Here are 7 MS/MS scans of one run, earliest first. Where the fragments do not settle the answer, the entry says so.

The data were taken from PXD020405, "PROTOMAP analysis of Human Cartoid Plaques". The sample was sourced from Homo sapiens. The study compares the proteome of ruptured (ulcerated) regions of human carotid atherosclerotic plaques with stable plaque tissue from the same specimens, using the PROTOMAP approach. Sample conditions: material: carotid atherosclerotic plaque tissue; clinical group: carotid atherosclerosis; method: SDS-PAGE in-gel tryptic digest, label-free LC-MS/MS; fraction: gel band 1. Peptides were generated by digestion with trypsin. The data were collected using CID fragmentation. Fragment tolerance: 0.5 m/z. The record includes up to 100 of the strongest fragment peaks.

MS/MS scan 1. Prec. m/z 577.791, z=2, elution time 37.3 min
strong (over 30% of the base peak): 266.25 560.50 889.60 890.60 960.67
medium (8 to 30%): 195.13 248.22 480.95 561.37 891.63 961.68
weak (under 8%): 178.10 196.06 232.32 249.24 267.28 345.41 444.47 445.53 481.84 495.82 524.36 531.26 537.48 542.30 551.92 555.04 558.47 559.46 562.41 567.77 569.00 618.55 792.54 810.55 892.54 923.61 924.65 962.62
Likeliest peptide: GHAPC[Propionamide]SSVLGR
P(correct): 75%
Could also be: anything else (25%)
Fragment assignments: 889.60 [y8], 445.53 [y8^2], 960.67 [y9], 480.95 [y9^2], 195.13 [b2], 266.25 [b3], 178.10 [b2-17], 248.22 [b3-18], 569.00 [prec-18^2], 890.60 [y8 13C], 961.68 [y9 13C]

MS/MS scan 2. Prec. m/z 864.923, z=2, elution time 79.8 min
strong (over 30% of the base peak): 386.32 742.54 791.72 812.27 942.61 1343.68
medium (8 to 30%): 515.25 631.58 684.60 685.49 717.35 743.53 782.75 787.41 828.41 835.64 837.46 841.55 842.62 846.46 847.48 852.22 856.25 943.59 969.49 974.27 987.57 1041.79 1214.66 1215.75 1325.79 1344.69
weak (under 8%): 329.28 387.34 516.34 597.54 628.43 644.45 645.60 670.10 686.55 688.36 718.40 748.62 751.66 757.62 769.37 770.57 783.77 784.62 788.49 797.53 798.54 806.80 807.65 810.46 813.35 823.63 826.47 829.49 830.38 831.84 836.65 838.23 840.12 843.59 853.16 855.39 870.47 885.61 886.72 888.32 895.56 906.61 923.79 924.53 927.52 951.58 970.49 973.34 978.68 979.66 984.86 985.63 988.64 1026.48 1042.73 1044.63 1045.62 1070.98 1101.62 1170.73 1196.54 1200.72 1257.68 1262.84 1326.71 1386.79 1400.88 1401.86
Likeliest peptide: unidentified

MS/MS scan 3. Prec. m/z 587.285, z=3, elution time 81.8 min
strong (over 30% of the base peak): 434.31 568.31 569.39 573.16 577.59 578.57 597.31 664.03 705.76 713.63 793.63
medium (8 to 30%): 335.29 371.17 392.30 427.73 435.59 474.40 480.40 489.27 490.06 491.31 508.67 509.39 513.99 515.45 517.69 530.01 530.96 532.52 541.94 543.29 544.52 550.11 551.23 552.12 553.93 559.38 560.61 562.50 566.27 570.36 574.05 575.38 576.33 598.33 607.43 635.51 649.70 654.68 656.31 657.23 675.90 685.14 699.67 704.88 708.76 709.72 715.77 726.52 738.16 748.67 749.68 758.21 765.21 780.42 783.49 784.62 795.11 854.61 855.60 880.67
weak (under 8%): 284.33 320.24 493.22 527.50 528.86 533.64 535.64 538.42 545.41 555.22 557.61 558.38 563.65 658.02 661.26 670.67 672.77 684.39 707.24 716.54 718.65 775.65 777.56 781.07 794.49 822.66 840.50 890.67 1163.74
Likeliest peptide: [Carbamidomethyl]-LHLVSPADSGEYVC[Carbamidomethyl]R
P(correct): 50%
Could also be: LH[Carbamidomethyl]LVSPADSGEYVC[Carbamidomethyl]R (30%); anything else (20%)
Fragment assignments for the first candidate: 335.29 [y2], 434.31 [y3], 597.31 [y4], 726.52 [y5], 783.49 [y6], 493.22 [y8^2], 528.86 [y9^2], 577.59 [y10^2], 670.67 [y12^2], 607.43 [b5], 775.65 [b7], 890.67 [b8], 489.27 [b9^2], 1163.74 [b11], 664.03 [b12^2], 713.63 [b13^2], 793.63 [b14^2], 598.33 [y4 13C]

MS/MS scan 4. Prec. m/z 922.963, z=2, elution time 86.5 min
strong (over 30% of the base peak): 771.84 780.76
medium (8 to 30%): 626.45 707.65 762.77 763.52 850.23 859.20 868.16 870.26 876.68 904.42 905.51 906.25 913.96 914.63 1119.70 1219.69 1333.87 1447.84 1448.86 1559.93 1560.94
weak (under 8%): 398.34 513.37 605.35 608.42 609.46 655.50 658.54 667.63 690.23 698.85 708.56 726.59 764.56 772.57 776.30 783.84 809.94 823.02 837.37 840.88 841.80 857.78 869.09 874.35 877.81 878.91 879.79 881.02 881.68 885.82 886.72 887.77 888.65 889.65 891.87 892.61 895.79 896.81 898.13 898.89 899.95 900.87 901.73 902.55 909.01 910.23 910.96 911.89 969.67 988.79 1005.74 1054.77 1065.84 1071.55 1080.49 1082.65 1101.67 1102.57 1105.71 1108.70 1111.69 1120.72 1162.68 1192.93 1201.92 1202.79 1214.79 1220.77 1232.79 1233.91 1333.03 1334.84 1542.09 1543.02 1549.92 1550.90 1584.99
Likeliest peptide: [Carbamidomethyl]-DLPETLNELHLDHNK
P(correct): 45%
Could also be: D[Carbamidomethyl]LPETLNELHLDHNK (40%)
Fragment assignments for the first candidate: 398.34 [y3], 513.37 [y4], 626.45 [y5], 763.52 [y6], 876.68 [y7], 1119.70 [y9], 1232.79 [y10], 1333.87 [y11], 1559.93 [y13], 780.76 [y13^2], 726.59 [b6], 969.67 [b8], 1082.65 [b9], 1219.69 [b10], 1447.84 [b12], 1584.99 [b13], 850.23 [b14^2], 1101.67 [y9-18], 1214.79 [y10-18], 771.84 [y13-18^2], 913.96 [prec-18^2], 764.56 [y6 13C], 877.81 [y7 13C], 1120.72 [y9 13C], 1220.77 [b10 13C], 1233.91 [y10 13C], 1334.84 [y11 13C], 1448.86 [b12 13C], 1560.94 [y13 13C]

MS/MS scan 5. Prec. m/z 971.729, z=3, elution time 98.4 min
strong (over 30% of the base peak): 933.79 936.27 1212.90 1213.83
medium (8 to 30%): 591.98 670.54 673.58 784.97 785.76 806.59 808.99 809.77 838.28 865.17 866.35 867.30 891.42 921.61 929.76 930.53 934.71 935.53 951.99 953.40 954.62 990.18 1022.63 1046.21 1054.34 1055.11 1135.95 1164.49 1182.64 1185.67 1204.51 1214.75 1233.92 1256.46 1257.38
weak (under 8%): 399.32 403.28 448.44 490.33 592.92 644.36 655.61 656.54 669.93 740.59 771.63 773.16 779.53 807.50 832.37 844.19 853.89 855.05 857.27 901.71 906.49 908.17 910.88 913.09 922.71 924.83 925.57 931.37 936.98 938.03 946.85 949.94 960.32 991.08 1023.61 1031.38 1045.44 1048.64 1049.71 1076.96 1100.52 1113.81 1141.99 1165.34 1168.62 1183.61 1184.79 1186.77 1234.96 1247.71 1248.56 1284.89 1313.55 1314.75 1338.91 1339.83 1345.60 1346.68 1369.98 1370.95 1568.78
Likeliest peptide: C[Pyro-carbamidomethyl]VC[Carbamidomethyl]SPGYQLHPSQAYC[Carbamidomethyl]TDDNEC[Carbamidomethyl]LR
P(correct): 75%
Could also be: anything else (25%)
Fragment assignments: 448.44 [y3], 806.59 [y6], 921.61 [y7], 1022.63 [y8], 1182.64 [y9], 591.98 [y9^2], 1345.60 [y10], 773.16 [y12^2], 865.17 [y14^2], 933.79 [y15^2], 990.18 [y16^2], 1054.34 [y17^2], 1135.95 [y18^2], 1212.90 [y20^2], 808.99 [y20^3], 1256.46 [y21^2], 891.42 [y22^3], 403.28 [b3], 490.33 [b4], 644.36 [b6], 935.53 [b8], 1048.64 [b9], 1185.67 [b10], 1568.78 [b14], 784.97 [b14^2], 1233.92 [b21^2], 1168.62 [b10-17], 673.58 [y10^2 or y5-18], 1164.49 [y19^2 or y9-18], 922.71 [y7 13C], 1023.61 [y8 13C], 1183.61 [y9 13C], 1186.77 [b10 13C], 1346.68 [y10 13C]

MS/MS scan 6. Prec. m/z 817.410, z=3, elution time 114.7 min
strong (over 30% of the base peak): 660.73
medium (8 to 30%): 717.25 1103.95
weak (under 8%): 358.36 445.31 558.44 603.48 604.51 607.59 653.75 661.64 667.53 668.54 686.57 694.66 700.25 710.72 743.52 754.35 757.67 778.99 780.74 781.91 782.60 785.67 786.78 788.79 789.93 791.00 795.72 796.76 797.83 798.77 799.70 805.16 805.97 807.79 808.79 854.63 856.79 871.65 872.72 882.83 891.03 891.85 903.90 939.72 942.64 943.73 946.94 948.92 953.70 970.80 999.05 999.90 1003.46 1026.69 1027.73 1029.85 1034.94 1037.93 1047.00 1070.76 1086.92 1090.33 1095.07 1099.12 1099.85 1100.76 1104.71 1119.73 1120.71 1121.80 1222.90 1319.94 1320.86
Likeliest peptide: GESKLEVLNFDFQAN[Deamidated]AQLSNPK
P(correct): 85%
Could also be: GESKLEVLN[Deamidated]FDFQANAQLSNPK (5%); GESKLEVLNFDFQ[Deamidated]ANAQLSNPK (5%)
Fragment assignments for the first candidate: 789.93 [b14^2], 882.83 [b16^2], 1003.46 [b18^2], 1047.00 [b19^2], 1103.95 [b20^2]

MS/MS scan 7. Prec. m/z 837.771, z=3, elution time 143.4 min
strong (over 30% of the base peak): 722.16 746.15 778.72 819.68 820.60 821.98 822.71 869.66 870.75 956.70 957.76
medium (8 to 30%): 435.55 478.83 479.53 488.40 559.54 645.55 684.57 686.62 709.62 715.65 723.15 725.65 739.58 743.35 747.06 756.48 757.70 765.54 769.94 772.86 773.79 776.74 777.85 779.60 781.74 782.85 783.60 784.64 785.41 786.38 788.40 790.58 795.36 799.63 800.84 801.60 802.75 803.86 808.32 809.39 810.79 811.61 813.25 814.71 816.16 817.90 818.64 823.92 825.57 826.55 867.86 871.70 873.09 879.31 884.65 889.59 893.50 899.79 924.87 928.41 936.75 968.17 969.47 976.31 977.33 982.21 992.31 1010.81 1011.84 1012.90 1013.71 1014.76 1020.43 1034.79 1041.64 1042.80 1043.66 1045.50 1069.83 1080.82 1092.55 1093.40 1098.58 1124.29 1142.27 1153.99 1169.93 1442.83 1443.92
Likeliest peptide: [Formyl]-VTASDPLDTLGSEGALSPGGVASLLR
P(correct): 35%
Could also be: anything else (65%)
Fragment assignments: 488.40 [y4], 559.54 [y5], 715.65 [y7], 869.66 [y9], 956.70 [y10], 1069.83 [y11], 1142.27 [y24^2], 928.41 [b9], 1041.64 [b10], 1098.58 [b11], 686.62 [b14^2], 722.16 [b15^2], 778.72 [b16^2], 821.98 [b17^2], 870.75 [y9 13C]